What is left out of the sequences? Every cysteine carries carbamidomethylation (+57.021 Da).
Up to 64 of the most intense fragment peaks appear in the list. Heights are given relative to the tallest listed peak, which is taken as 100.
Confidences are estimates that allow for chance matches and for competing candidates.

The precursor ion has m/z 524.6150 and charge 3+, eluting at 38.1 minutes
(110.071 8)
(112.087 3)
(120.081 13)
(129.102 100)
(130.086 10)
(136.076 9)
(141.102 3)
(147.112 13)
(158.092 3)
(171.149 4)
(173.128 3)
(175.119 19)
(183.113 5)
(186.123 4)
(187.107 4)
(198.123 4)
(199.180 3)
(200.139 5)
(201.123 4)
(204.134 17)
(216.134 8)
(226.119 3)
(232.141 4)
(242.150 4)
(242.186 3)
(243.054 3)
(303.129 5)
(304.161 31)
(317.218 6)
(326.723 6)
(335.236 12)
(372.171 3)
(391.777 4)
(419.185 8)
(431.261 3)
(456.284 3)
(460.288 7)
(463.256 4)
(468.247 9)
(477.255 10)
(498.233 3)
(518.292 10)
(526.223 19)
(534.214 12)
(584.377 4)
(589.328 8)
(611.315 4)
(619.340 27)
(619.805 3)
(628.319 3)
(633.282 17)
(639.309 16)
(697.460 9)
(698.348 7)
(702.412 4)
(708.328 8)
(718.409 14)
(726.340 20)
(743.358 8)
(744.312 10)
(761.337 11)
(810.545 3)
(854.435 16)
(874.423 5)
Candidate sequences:
- [Gln->pyro-Glu]-QREELSKVTSNLGK | 99%
Modified residues: cyclisation to pyroglutamate on the N-terminus; Molecular formula: C66H114N20O24; Calculated mass: 1570.8315 Da; Bonds covered: 10 of 13; Protein: Dematin (DMTN, Q08495); Organism: Homo sapiens; Order not fixed by the main ion series: Q1-E4
Labelled peaks: 112.087 is imm. R-NH3; 129.102 is y1-H2O; 130.086 is y1-NH3; 147.112 is y1; 186.123 is y2-H2O; 187.107 is y2-NH3; 204.134 is y2; 216.134 is y4++; 303.129 is int. TSN; 317.218 is y3; 431.261 is y4; 468.247 is b8-H2O++; 477.255 is b8++; 498.233 is a4; 518.292 is y5; 526.223 is b4; 611.315 is a5; 619.340 is y6; 619.805 is b11-NH3++; 628.319 is b11++; 639.309 is b5; 698.348 is a6; 708.328 is b6-H2O; 718.409 is y7; 726.340 is b6; 854.435 is b7

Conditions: Organism(s): Homo sapiens. Sample conditions: clinical group: rheumatoid arthritis; material: CD14+ monocytes; method: LC-MS/MS Q Exactive. Digestion: trypsin. Frag. method: HCD.